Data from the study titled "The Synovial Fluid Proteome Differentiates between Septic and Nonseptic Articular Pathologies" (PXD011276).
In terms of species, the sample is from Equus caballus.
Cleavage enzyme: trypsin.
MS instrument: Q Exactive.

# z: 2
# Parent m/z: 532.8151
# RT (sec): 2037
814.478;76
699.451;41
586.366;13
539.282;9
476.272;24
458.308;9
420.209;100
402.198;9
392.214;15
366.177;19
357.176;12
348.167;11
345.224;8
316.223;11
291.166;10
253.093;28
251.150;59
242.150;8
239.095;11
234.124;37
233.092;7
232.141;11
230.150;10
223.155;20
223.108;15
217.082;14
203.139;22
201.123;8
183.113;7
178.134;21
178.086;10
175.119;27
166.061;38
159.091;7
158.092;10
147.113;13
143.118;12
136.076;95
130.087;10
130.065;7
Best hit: LHDLQLLGR (confident)
Chemical formula: C47H81N15O13 | Monoisotopic mass: 1063.6138 Da | Share of listed intensity explained: 39% | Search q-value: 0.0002 | Source protein: Apolipoprotein B (APOB, A0A3Q2HRX3)
Peak assignments: {"y1-NH3": 158.092, "y1": 175.119, "a2": 223.155, "y2": 232.141, "b2": 251.150, "y3": 345.224, "b3-H2O": 348.167, "int DLQ": 357.176, "b3": 366.177, "y4": 458.308, "y8 2+": 476.272, "y5": 586.366, "y6": 699.451, "y7": 814.478}